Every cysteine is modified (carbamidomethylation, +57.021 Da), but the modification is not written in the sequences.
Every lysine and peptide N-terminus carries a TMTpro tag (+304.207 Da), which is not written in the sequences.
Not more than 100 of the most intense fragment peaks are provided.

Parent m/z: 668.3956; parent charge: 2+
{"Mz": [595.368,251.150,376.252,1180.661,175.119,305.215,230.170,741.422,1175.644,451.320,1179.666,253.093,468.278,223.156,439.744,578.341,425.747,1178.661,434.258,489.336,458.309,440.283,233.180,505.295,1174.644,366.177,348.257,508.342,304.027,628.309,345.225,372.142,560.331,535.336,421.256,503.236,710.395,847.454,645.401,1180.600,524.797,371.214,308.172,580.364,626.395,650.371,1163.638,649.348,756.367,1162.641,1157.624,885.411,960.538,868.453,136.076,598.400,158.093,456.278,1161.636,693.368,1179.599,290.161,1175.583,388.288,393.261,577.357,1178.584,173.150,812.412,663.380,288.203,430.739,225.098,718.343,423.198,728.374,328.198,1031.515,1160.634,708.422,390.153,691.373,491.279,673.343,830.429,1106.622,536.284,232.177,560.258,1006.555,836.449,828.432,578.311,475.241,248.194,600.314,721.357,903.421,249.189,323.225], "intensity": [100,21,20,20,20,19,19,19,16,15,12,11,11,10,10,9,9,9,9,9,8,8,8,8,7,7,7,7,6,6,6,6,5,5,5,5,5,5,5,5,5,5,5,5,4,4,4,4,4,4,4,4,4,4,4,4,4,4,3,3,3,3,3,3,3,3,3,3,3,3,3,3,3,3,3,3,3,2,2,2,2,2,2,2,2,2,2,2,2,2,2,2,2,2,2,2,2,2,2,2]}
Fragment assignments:
m/z 158.093: y1-NH3
m/z 175.119: y1
m/z 288.203: y2
m/z 305.215: cleaved tag
m/z 308.172: internal HLG
m/z 328.198: y3-NH3
m/z 345.225: y3
m/z 348.257: a1
m/z 366.177: internal LHD
m/z 371.214: b4++
m/z 376.252: b1
m/z 390.153: internal HDH
m/z 421.256: internal HLGL
m/z 423.198: internal DHLG
m/z 430.739: b5-H2O++
m/z 439.744: b5++
m/z 458.309: y4
m/z 489.336: b2
m/z 503.236: internal LHDH
m/z 524.797: b7++
m/z 578.341: y5-NH3
m/z 595.368: y5
m/z 598.400: a3
m/z 626.395: b3
m/z 693.368: y6-NH3
m/z 710.395: y6
m/z 741.422: b4
m/z 830.429: y7-NH3
m/z 847.454: y7
m/z 960.538: y8
Proposed peptide: ALHDHLGLR (prob. 0.99)
Calculated mass: 1334.7744 Da | Error: +1.7 ppm | Share of listed intensity explained: 45% | Bonds covered: 8 of 8 | Protein match: Long-chain fatty acid transport protein 2 (Slc27a2, P97524) | Protein positions: 94-102 | Precursor neutral mass: 1334.777 Da | Order not fixed by the main ion series: none

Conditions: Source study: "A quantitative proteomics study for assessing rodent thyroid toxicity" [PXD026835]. The sample analysed here came from Rattus norvegicus. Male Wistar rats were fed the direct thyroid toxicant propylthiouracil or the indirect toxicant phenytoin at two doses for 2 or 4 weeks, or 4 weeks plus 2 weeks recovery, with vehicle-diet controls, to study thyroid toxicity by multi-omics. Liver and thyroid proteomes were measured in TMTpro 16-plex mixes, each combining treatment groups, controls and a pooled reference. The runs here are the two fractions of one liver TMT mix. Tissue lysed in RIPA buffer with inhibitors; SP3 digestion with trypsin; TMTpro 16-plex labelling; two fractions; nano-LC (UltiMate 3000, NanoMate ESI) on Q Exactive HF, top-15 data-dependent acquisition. Sample details: strain: Wistar (RjHan:WI), male; material: liver; fraction: 1. Protease for the digest: trypsin. Precursors were fragmented using HCD; instrument: Q Exactive HF.